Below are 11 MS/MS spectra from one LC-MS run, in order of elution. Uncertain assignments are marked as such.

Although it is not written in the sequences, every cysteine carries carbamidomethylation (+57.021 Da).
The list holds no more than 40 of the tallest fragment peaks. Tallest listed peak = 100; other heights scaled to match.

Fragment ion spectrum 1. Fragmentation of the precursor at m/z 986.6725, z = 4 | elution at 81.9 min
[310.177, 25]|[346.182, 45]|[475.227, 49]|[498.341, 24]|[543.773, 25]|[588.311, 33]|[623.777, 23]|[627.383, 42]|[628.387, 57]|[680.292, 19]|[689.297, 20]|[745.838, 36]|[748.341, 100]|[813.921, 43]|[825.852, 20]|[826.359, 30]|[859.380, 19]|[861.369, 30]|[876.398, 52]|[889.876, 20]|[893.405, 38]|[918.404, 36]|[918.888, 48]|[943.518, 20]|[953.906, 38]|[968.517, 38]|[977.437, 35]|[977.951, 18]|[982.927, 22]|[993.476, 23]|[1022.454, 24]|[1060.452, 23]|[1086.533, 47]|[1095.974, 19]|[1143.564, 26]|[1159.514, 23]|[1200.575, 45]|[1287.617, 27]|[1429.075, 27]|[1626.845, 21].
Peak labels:
y6 748.34
y7 876.40
y4 475.23
y9 1086.53
y11 1200.58
y3 346.18
b8 893.41
b18²⁺ 953.91
b17²⁺ 918.40
b13²⁺ 745.84
y5 588.31
b15²⁺ 861.37
b14²⁺ M+1 826.36
y12 1287.62
y10 1143.56
y9²⁺ 543.77
b9 1022.45
b21-H2O²⁺ 1060.45
b11²⁺ 623.78
b10 1159.51
b16²⁺ 889.88
b12²⁺ 689.30
b14²⁺ 825.85
y7-NH3 859.38
b12-H2O²⁺ 680.29
b22-H2O²⁺ 1095.97
Proposed sequence: RTNGYSVDEHSMICAGGAGSSACNGDSGGPLQCLENGR picked at isotope +2
Chance of being right: 0.55
Also possible: RTNGYSVDEHSMICAGGAGSSACN(+0.98)GDSGGPLQCLENGR picked at isotope +1 0.45

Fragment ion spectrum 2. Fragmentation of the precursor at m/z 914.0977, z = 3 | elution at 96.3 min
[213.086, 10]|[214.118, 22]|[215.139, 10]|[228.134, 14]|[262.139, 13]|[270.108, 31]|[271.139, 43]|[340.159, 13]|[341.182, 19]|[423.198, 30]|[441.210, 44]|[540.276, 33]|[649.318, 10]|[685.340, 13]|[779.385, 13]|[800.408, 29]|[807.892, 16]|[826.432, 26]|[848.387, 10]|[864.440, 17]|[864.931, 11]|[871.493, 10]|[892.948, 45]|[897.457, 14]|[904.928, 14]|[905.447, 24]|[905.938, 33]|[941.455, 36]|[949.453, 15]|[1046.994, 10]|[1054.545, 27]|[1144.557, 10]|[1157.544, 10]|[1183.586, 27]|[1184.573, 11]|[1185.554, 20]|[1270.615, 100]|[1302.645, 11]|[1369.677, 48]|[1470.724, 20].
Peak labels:
b3 270.11
y21²⁺ 1185.55
y8-NH3 949.45
y18²⁺ 1046.99
Proposed sequence: GPDVGGYIATPDRDDKDNDSWFGLK picked at isotope +2
Chance of being right: 0.60
Also possible: none

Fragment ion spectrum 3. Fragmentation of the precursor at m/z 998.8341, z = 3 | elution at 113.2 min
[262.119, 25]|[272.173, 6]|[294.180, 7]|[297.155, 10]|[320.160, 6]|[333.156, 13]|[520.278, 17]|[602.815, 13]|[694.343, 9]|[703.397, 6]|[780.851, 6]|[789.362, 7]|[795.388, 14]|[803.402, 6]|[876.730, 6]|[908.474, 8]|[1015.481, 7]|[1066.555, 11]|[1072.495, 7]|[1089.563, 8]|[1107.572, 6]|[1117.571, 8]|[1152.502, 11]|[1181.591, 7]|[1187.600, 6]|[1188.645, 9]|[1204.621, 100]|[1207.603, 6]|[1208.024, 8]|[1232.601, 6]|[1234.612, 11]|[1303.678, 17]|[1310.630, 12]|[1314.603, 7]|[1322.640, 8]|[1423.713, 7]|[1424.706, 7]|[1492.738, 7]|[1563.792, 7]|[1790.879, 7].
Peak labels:
y11 1204.62
b2 262.12
y12 1303.68
y4 520.28
y7 795.39
b3 333.16
y11²⁺ 602.82
y19-NH3²⁺ 1066.56
internal PAQ 297.16
y6 694.34
y10-H2O 1089.56
y8 908.47
b14²⁺ 789.36
y26²⁺ 1423.71
y2 294.18
b14-NH3²⁺ 780.85
y10 1107.57
y11-NH3 1187.60
Proposed sequence: FNAPDENGKESLQFLVPAQLTSSPEFK picked at isotope +1
Chance of being right: 0.85
Also possible: none

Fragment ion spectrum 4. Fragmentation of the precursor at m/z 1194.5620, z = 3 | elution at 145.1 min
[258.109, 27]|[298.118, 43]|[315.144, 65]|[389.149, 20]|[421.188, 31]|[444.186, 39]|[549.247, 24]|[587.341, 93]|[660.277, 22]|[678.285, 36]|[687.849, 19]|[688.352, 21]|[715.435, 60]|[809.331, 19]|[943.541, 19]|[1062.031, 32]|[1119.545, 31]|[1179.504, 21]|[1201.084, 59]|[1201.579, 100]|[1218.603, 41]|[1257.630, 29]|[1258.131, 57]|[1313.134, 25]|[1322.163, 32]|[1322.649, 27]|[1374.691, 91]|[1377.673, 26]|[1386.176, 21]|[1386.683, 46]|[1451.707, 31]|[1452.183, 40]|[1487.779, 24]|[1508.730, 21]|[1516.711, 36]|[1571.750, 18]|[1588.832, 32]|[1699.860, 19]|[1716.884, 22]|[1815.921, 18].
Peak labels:
y10-NH3 1201.58
y5 587.34
y12 1374.69
internal WQ 315.14
y6 715.44
y21²⁺ 1201.08
y22²⁺ M+1 1258.13
y24²⁺ M+1 1386.68
y10 1218.60
internal WQE 444.19
b5 678.29
y19²⁺ 1062.03
y14 1588.83
y25²⁺ 1451.71
y20²⁺ 1119.55
b3 421.19
y22²⁺ 1257.63
internal QE 258.11
y24-NH3²⁺ 1377.67
y23-NH3²⁺ 1313.13
b4 549.25
y13 1487.78
y15 1716.88
b5-H2O 660.28
y24²⁺ 1386.18
b9 1179.50
y12²⁺ M+1 688.35
internal QEM 389.15
y12²⁺ 687.85
y8 943.54
y15-NH3 1699.86
b6 809.33
y16 1815.92
y27-NH3²⁺ 1571.75
Proposed sequence: SFWQEMEQLYDSGYVQTLGVCDLDKPTLEK picked at isotope +2
Chance of being right: 0.90
Also possible: SFWQEMEQ(+0.98)LYDSGYVQTLGVCDLDKPTLEK picked at isotope +1 0.05

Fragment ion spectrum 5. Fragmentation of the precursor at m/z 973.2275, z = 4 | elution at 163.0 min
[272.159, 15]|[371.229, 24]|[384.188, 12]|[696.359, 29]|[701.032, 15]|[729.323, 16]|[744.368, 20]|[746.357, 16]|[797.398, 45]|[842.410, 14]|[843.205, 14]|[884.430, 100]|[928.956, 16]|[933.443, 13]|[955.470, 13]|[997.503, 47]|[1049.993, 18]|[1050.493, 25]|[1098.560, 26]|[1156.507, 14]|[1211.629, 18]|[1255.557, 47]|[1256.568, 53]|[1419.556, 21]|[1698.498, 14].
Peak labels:
y8 884.43
y9 997.50
y7 797.40
y6 696.36
y10 1098.56
y3-H2O 371.23
y11 1211.63
y17²⁺ 928.96
b7-NH3 729.32
b7 746.36
b8-NH3 842.41
b9-NH3 955.47
b4-H2O 384.19
Proposed sequence: NSSLMNVLLCELDENTPTPSADQFLTLSTGSYLEK picked at isotope +2
Chance of being right: 0.55
Also possible: none

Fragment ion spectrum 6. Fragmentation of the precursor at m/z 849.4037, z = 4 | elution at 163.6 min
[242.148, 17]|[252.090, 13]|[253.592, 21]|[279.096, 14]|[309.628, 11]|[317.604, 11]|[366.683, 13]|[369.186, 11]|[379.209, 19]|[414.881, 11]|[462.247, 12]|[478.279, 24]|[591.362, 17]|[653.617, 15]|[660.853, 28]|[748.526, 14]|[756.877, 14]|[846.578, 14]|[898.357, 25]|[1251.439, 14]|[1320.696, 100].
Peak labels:
y11 1320.70
y11²⁺ 660.85
b8 898.36
y4 478.28
y3 379.21
internal IQ 242.15
y5 591.36
b2 279.10
Proposed sequence: YDANYDGVIQMSELAQCLPLEENFLVGFR picked at isotope +3
Chance of being right: 0.30
Also possible: YDANYDGVIQMSELAQ(+0.98)CLPLEENFLVGFR picked at isotope +2 0.15; YDANYDGVIQ(+0.98)MSELAQCLPLEENFLVGFR picked at isotope +2 0.10

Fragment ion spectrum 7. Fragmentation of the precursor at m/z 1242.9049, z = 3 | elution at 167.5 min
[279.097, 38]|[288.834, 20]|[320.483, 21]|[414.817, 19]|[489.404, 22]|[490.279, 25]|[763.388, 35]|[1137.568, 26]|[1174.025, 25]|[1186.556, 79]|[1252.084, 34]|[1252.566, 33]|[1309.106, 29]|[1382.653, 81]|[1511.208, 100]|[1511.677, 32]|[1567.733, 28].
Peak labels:
y26²⁺ 1511.21
y21²⁺ 1186.56
b2 279.10
y6 763.39
y22²⁺ 1252.08
y27²⁺ 1567.73
y4 490.28
Proposed sequence: YDLSNIEEFIMGGQ(+0.98)MYSHALQSSVFDCLPFAR
Chance of being right: 0.25
Also possible: YDLSNIEEFIMGGQMYSHALQ(+0.98)SSVFDCLPFAR 0.25

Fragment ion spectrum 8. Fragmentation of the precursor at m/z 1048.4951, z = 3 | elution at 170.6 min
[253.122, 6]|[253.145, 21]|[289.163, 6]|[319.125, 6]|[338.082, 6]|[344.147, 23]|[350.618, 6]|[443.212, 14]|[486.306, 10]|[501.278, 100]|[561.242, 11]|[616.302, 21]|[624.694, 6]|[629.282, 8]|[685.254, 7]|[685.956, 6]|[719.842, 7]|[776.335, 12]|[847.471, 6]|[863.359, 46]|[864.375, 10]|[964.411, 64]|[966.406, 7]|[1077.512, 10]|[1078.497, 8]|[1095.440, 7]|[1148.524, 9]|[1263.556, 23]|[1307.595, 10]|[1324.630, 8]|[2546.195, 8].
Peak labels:
y4 501.28
y8 964.41
y7 863.36
y11 1263.56
internal IDD 344.15
y5 616.30
internal VIDD 443.21
y6 776.34
b5 561.24
y9 1077.51
b12-NH3 1307.60
y10 1148.52
b12 1324.63
b10-NH3 1095.44
Proposed sequence: NFNNASAETYLVIDDVIDAITSCDPQTR picked at isotope +1
Chance of being right: 0.90
Also possible: none

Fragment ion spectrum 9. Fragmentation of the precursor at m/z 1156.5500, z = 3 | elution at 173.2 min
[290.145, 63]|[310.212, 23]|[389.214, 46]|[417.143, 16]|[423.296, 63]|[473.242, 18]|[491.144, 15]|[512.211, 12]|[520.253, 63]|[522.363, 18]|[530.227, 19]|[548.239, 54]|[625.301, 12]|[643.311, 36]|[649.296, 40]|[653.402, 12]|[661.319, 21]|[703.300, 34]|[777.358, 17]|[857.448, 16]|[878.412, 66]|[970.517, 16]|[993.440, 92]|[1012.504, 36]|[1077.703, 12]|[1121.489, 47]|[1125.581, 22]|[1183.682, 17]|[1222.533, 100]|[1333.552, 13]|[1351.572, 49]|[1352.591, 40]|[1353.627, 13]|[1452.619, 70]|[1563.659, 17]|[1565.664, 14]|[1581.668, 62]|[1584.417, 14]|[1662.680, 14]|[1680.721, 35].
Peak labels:
y10 1222.53
y8 993.44
y12 1452.62
y7 878.41
internal LPVL 423.30
y2 290.15
y4 520.25
y13 1581.67
b5 548.24
y11 1351.57
y9 1121.49
y3 389.21
y5 649.30
b6-H2O 643.31
y14 1680.72
internal LPV 310.21
b6 661.32
b5-H2O 530.23
internal LVME 473.24
internal PVLLV 522.36
y6 777.36
y13-H2O 1563.66
b8 857.45
b9 970.52
internal MEDD 491.14
y11-H2O 1333.55
internal PVLLVM 653.40
Proposed sequence: LDSTMLPVLLVMEDDIVETETQDTQEMVDR picked at isotope +2
Chance of being right: 0.99
Also possible: none

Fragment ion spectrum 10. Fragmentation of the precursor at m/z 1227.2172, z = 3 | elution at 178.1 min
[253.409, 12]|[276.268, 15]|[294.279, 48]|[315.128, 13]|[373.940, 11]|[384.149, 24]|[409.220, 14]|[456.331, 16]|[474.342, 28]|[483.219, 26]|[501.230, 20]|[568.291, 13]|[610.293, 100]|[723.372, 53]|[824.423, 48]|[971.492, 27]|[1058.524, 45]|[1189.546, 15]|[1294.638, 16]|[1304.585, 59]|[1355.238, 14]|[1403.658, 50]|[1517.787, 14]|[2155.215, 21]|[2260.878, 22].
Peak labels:
y6 610.29
y12 1304.59
y7 723.37
y13 1403.66
y8 824.42
y10 1058.52
y9 971.49
b5-H2O 483.22
b4-H2O 384.15
b5 501.23
y11 1189.55
y3 409.22
b3 315.13
Proposed sequence: DAQSVISTFESLCCSVQNTM(+15.99)VDMSFTLGGSSFR picked at isotope +2
Chance of being right: 0.85
Also possible: none

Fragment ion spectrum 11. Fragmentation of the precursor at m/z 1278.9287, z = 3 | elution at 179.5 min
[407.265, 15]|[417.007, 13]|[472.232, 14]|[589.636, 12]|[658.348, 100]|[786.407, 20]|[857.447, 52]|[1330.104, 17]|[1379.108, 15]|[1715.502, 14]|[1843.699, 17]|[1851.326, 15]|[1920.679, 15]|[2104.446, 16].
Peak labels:
y6 658.35
y8 857.45
y7 786.41
b15 1843.70
Proposed sequence: DGENEPWFCIMEYATPLLTLYDMSVAQPGELSR picked at isotope +2
Chance of being right: 0.55
Also possible: none

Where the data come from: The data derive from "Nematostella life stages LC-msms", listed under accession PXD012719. Biological source: Nematostella vectensis. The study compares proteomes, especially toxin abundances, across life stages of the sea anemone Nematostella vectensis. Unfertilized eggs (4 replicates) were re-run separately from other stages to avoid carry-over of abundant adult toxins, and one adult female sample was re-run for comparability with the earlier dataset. Enzyme used for proteolysis: trypsin. Acquisition: HCD on Q Exactive.